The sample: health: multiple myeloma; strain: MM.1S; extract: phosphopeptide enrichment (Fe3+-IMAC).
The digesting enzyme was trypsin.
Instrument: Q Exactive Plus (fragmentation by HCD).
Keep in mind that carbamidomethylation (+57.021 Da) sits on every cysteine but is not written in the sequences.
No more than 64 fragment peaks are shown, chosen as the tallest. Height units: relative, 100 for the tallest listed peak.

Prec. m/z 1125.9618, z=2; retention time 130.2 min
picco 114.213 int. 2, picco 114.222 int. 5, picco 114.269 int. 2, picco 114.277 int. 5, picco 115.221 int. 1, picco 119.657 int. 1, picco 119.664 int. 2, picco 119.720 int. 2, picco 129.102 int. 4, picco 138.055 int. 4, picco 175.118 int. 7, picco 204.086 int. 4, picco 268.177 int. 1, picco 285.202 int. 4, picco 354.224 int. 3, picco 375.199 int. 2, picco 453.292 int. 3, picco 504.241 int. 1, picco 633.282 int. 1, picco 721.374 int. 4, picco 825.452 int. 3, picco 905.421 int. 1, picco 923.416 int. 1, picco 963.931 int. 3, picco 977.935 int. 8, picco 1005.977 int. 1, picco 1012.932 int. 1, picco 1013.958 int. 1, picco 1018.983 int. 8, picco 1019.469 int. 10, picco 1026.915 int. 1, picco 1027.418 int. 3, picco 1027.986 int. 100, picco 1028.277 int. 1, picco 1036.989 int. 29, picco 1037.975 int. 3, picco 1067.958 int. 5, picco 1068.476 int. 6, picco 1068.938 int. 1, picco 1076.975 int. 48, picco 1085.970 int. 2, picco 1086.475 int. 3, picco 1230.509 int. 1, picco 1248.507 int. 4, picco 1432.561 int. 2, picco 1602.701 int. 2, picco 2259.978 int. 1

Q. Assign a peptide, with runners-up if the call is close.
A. KRS(ph)VAVS(ph)DEEEVEEEAER
Certainty: 99%

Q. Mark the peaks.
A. 1076.975 (p-H3PO4++), 175.118 (y1), 1248.507 (y10), 285.202 (b2), 721.374 (b6), 453.292 (b4-H3PO4), 354.224 (b3-H3PO4), 375.199 (y3), 1432.561 (y12-H3PO4), 504.241 (y4), 633.282 (y5), 1012.932 (y17-H3PO4++), 905.421 (b8-H3PO4), 1230.509 (y10-H2O), 268.177 (b2-NH3)